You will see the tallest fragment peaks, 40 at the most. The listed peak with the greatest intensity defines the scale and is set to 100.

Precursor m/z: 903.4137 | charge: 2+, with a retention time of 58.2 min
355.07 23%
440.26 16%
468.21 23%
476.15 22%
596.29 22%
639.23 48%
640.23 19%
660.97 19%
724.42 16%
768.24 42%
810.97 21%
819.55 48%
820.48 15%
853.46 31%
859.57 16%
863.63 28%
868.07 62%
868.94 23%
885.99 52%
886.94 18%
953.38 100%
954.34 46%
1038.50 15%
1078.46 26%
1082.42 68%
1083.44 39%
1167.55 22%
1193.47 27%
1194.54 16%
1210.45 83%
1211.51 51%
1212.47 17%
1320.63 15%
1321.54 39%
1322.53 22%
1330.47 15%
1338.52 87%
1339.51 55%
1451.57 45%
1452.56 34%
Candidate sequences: {"APWIQQEGQEYWDR": 0.99}
Elemental formula: C82H112N22O25
Monoisotopic mass: 1804.8169 Da
Bonds covered: 10 of 13
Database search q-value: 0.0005
Precursor neutral mass: 1804.813 Da
Ion assignments: 355.07: b3, 440.26: a4, 468.21: b4, 476.15: y3, 596.29: b5, 639.23: y4, 640.23: y4 iso1, 660.97: y10-H2O^2, 724.42: b6, 768.24: y5, 819.55: y12^2, 853.46: b7, 868.07: y13^2, 953.38: y7, 954.34: y7 iso1, 1038.50: b9, 1082.42: y8, 1083.44: y8 iso1, 1167.55: b10, 1193.47: y9-NH3, 1194.54: y9-NH3 iso1, 1210.45: y9, 1211.51: y9 iso1, 1330.47: b11, 1338.52: y10, 1339.51: y10 iso1, 1451.57: y11, 1452.56: y11 iso1

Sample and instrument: The proteins underwent trypsin digestion. Precursors were fragmented using CID; instrument: LTQ Orbitrap Velos. Fragment m/z values are accurate only to about 0.5.